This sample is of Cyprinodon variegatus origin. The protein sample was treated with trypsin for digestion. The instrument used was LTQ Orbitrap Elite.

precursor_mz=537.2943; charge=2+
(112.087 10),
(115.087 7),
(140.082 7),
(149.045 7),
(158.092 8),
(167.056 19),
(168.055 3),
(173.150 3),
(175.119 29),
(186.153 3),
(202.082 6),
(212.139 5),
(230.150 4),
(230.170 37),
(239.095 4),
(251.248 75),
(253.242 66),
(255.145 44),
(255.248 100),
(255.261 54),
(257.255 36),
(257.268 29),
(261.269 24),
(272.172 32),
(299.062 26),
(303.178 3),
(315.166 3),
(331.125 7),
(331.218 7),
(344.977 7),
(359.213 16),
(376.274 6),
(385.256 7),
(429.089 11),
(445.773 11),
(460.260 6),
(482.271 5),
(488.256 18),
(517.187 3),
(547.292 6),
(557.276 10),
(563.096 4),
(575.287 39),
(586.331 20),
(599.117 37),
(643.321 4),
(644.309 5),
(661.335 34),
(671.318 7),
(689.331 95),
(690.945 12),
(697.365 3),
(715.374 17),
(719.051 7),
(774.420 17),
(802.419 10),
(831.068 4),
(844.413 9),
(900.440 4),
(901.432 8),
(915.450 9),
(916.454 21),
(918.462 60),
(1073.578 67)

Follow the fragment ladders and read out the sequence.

At charge 2+, a precursor m/z of 537.2943 gives a neutral mass of 1072.574 Da.

Series: y; read from: C-terminus; start: water plus a proton (19.018):
y1 175.119: +156.101 = R
y2 272.172: +97.053 = P
y3 385.256: +113.084 = L/I
y5 586.331: +201.075 = a gap, perhaps N + S
y6 715.374: +129.043 = E
Gap from the last y ion to MH+: 358.21 = E with the terminal +229.16

Start at 1.007 (a proton) and follow the b series from the N-terminus:
b1 359.213: +358.206 = E with the terminal +229.16
b2 488.256: +129.043 = E
b3 575.287: +87.031 = S
b4 689.331: +114.044 = N
b5 802.419: +113.088 = L/I
End of the b ladder to MH+ - H2O: 253.15 = a gap, perhaps P + R

For the matched peptide, [+229.1629]-EESNIPR, the calculated mass is 1072.572 Da. Note that the steps do not separate L from I.

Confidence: high
Fragment ions: 112.087 imm R-NH3; 158.092 y1-NH3; 175.119 y1; 230.170 whole tag; 255.145 y2-NH3; 272.172 y2; 315.166 SNI internal; 331.125 ESN internal; 331.218 a1; 359.213 b1; 385.256 y3; 460.260 a2; 482.271 y4-NH3; 488.256 b2; 547.292 a3; 557.276 b3-H2O; 575.287 b3; 586.331 y5; 661.335 a4; 671.318 b4-H2O; 689.331 b4; 697.365 y6-H2O; 715.374 y6; 774.420 a5; 802.419 b5; 1073.578 parent